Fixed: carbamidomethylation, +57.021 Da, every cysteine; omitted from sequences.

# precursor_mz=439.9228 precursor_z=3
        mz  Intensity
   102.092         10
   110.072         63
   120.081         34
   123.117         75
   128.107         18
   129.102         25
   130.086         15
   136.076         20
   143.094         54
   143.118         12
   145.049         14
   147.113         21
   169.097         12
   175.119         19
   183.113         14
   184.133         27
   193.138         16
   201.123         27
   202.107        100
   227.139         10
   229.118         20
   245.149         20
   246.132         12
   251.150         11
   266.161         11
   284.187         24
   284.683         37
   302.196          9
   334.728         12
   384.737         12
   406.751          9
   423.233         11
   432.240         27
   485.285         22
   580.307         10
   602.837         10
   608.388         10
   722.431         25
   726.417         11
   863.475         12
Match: LDLIHESILHK 99%
Molecular formula: C60H100N16O17
Mass error: +1.0 ppm
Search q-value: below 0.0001
Source protein: Eukaryotic translation initiation factor 4 gamma 2 (Eif4g2, Q62448)
Organism: Mus musculus
Order not shown by the fragments: E6-H10
Marked peaks: 147.11 = y1, 726.42 = y6, 863.48 = y7, 432.24 = y7²⁺, 602.84 = y10²⁺, 229.12 = b2, 129.10 = y1-H2O, 130.09 = y1-NH3, 266.16 = y2-H2O, 423.23 = y7-H2O²⁺, 201.12 = a2, 110.07 = immonium H

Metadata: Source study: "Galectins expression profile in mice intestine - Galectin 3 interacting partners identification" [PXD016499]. Sample from Mus musculus. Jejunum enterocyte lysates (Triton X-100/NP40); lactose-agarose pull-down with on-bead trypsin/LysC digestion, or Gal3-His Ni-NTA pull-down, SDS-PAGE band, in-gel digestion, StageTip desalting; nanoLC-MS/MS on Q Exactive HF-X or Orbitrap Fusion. The sample: strain: C57BL/6; material: jejunum enterocytes. The peptides result from digestion with trypsin. Spectra were acquired by HCD fragmentation.